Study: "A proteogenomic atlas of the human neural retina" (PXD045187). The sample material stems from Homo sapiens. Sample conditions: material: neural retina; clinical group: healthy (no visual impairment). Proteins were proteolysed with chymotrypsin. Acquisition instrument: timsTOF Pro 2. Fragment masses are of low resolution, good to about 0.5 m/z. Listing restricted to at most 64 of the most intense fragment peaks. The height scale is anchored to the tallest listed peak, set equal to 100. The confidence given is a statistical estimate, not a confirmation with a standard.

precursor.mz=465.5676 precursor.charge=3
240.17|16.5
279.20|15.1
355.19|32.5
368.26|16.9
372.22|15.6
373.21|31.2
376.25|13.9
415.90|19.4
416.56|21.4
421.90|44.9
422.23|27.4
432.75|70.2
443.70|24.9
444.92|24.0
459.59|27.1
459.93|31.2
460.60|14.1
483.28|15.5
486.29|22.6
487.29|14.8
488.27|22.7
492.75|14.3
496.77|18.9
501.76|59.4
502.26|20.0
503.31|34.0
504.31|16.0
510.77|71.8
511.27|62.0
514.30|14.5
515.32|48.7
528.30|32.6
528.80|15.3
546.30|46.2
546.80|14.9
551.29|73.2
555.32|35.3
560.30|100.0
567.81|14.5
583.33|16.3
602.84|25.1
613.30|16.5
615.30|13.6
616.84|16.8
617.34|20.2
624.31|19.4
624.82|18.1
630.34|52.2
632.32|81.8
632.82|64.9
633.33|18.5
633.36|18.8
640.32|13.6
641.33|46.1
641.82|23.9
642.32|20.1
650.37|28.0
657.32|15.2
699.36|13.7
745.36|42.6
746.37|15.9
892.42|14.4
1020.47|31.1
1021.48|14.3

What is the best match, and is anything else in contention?
(-17.03)-QKKFDDFQKDL
Est. probability: 0.99
Competing matches: none in contention

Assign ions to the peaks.
503.31: y4 | 650.37: y5 | 514.30: y8++ | 240.17: b2 | 368.26: b3 | 515.32: b4 | 630.34: b5 | 745.36: b6 | 373.21: b6++ | 892.42: b7 | 1020.47: b8 | 510.77: b8++ | 632.32: b10++ | 421.90: b10+++ | 486.29: y4-NH3 | 501.76: b8-H2O++ | 459.93: parent-H2O+++ | 746.37: b6 13C | 1021.48: b8 13C

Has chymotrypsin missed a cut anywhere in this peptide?
Count: 2. Location: after F4 and F7.

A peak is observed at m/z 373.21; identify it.
That peak, m/z 373.21, is b6++: the first 6 residues (QKKFDD), charge 2+.